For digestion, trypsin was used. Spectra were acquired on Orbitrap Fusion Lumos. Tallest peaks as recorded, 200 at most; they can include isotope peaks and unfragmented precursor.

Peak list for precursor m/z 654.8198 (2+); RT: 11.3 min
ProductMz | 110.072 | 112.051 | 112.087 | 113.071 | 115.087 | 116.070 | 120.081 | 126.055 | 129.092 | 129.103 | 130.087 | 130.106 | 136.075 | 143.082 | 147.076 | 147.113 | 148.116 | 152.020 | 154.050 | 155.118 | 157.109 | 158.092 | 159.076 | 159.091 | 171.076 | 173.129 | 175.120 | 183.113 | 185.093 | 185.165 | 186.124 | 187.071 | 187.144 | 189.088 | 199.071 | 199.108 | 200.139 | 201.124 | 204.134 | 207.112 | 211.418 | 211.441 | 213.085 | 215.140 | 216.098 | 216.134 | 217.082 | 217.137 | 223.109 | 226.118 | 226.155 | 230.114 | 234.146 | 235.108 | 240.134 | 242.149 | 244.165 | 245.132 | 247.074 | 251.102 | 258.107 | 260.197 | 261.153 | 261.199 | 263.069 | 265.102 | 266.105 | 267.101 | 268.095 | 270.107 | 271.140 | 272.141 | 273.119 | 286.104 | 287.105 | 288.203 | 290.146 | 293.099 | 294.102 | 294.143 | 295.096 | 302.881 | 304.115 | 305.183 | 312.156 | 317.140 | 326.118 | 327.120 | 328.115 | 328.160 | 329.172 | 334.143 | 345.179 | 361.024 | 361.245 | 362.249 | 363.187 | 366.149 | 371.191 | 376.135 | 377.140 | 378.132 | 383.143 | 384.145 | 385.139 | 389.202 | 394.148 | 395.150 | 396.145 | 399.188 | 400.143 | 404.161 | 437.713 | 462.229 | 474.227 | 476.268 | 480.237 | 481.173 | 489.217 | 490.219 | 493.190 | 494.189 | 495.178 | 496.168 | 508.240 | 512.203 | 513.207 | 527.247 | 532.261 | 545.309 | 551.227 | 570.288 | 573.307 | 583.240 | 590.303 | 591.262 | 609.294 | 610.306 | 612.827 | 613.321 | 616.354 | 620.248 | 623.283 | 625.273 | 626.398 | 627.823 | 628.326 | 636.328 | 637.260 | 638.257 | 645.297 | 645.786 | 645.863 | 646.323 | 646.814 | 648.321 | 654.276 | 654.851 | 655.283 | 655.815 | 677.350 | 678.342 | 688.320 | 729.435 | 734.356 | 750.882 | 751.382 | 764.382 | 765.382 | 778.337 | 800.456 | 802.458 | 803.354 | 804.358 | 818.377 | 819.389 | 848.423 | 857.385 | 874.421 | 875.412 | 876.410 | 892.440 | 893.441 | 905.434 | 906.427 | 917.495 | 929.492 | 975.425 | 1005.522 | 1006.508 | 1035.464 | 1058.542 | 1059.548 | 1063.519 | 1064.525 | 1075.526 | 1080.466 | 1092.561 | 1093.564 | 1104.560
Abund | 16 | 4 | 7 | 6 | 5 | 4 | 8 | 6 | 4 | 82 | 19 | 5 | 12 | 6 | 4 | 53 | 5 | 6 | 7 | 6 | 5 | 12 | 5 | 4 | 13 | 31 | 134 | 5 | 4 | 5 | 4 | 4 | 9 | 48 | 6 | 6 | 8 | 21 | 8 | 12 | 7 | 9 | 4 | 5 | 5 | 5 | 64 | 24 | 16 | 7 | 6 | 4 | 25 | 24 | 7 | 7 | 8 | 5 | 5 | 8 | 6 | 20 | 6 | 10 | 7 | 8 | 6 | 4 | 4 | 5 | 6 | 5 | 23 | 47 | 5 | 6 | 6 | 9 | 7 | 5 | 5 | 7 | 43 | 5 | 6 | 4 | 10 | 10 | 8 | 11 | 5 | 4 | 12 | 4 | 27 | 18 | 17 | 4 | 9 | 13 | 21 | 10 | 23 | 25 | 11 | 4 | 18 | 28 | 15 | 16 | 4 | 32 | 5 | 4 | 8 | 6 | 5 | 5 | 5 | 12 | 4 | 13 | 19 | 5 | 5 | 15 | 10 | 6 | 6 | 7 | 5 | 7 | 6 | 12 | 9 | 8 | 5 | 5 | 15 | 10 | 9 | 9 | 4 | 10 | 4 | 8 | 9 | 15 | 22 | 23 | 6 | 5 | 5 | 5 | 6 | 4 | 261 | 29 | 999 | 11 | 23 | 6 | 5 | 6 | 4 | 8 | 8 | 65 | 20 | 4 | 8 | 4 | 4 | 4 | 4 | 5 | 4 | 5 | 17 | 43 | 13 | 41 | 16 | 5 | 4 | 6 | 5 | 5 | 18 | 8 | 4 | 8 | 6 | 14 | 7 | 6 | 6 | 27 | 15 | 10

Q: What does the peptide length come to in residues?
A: 12 amino acid residues.

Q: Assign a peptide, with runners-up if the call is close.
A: SESLQSSNIESK, firm, 99%

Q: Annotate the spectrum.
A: 147.113: y1; 234.146: y2; 363.187: y3; 476.268: y4; 677.350: y6; 764.382: y7; 892.440: y8; 1005.522: y9; 1092.561: y10; 217.082: b2; 304.115: b3; 129.103: y1-H2O; 130.087: y1-NH3; 216.134: y2-H2O; 345.179: y3-H2O; 874.421: y8-H2O; 875.412: y8-NH3; 437.713: y8-H2O^2+; 1075.526: y10-NH3; 199.071: b2-H2O; 286.104: b3-H2O; 399.188: b4-H2O; 527.247: b5-H2O; 189.088: a2; 130.106: y1-H2O M+1; 148.116: y1 M+1; 287.105: b3-H2O M+1; 765.382: y7 M+1; 876.410: y8-NH3 M+1; 893.441: y8 M+1; 1093.564: y10 M+1

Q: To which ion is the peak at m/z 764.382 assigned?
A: The signal at m/z 764.382 is annotated y7: the last 7 residues (SSNIESK), charge 1+.

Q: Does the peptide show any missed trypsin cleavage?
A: The peptide contains none.

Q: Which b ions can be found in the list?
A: b2 and b3.

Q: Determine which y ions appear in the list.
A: y1, y2, y3, y4, y6, y7, y8, y9 and y10.